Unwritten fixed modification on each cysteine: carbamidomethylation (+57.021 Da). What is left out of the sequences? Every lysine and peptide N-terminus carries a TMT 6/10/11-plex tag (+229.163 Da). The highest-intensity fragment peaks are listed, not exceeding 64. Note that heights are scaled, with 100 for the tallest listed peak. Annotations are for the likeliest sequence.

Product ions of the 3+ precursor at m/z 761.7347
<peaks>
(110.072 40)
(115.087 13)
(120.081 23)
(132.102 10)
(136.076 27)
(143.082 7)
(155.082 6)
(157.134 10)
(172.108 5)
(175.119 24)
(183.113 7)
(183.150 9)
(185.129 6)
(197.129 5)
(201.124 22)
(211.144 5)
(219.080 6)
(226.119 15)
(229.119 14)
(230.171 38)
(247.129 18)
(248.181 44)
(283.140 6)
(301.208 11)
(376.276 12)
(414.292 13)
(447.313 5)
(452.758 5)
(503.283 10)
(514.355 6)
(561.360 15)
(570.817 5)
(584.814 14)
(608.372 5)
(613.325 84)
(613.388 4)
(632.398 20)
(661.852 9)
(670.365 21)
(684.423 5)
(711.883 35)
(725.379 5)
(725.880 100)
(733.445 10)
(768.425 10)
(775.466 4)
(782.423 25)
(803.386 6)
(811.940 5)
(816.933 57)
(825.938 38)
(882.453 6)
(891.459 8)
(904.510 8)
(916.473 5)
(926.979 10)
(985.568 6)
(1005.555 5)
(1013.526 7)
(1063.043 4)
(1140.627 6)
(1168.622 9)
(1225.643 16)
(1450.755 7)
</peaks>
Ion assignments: 132.102 y1 +I, 247.129 y2 +D, 775.466 b4, 904.510 b5 +E, 452.758 b5++, 1005.555 b6 +T, 503.283 b6++, 1168.622 b7 +Y, 584.814 b7++, 1225.643 b8 +G, 613.325 b8++, 661.852 b9++ +P, 1450.755 b10 +Q, 725.880 b10++, 782.423 b11++ +L, 825.938 b12++ +S, 891.459 b13++ +M, 926.979 b14++ +A, 229.119 y2-H2O, 816.933 b12-H2O++, 882.453 b13-H2O++, 1140.627 a7, 115.087 internal-AA-CO, 143.082 internal-AA, 155.082 internal-GP, 157.134 internal-AL-CO, 183.113 internal-LS-H2O, 185.129 internal-AL, 201.124 internal-LS, 219.080 internal-SM, 226.119 internal-PQ, 283.140 internal-GPQ, 120.081 immonium F, 136.076 immonium Y, 230.171 whole tag
Best candidate: REFIETYGPQLSMAALDI (near certain, 99%)
Mods: only the fixed ones
Molecular formula: C100[13C]4H164N23[15N]O31S
Precursor error: +0.1 ppm
Bonds covered: 13 of 17
Protein match: DNA gyrase subunit B (SEB0035, Q8GIT7)
Residues: 628-645

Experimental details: Taxon: Synechococcus elongatus PCC 7942 = FACHB-805. Experimental condition: strain: PCC 7942; method: TMT labelling, nanoLC-MS/MS Q Exactive HF-X, HCD DDA; mixed conditions: uninduced, 2 h induced, 4 h induced degron system (3 replicates each). Cleavage enzyme: trypsin.